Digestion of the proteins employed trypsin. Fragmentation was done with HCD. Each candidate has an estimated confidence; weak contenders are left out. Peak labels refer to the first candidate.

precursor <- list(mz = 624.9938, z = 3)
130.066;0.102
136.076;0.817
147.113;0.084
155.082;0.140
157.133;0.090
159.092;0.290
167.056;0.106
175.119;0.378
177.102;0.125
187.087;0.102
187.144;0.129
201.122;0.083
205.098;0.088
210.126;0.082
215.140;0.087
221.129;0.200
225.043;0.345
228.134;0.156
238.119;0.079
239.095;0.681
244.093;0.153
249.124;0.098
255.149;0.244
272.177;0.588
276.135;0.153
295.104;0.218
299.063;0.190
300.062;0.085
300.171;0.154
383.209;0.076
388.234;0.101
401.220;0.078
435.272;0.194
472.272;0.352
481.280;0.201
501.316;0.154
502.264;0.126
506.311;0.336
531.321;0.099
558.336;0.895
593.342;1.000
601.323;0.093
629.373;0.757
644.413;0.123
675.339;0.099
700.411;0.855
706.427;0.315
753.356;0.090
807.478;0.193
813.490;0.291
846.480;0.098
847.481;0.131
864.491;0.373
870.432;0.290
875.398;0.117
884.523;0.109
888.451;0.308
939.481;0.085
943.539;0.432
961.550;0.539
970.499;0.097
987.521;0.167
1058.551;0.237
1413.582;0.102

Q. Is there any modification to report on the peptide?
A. Modifications to report: none.

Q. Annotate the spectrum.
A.
175.119: y1+
435.272: y3+
506.311: y4+
593.342: y5+
706.427: y6+
807.478: y7+
864.491: y8+
961.550: y9+
481.280: y9++
300.171: b2+
401.220: b3+
846.480: y8-H2O+
943.539: y9-H2O+
472.272: y9-H2O++
383.209: b3-H2O+
272.177: a2+
155.082: int. PG
177.102: int. FG-CO
187.144: int. IT-CO
201.122: int. LS
205.098: int. FG
215.140: int. IT
221.129: int. TF-CO
249.124: int. TF
136.076: imm(Y)
159.092: imm(W)

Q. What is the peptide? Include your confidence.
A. WITFGGSYPGTLSALFR - secure, 99%
Apparently also in the isolation window: IPSFGIDGTVALAAGLNVR (3+, m/z 624.35): y3+ 388.234, y4+ 501.316, b5+ 502.264, y5+ 558.336, y6+ 629.373, y7+ 700.411, b9+ 888.451, b10+ 987.521, b11+ 1058.551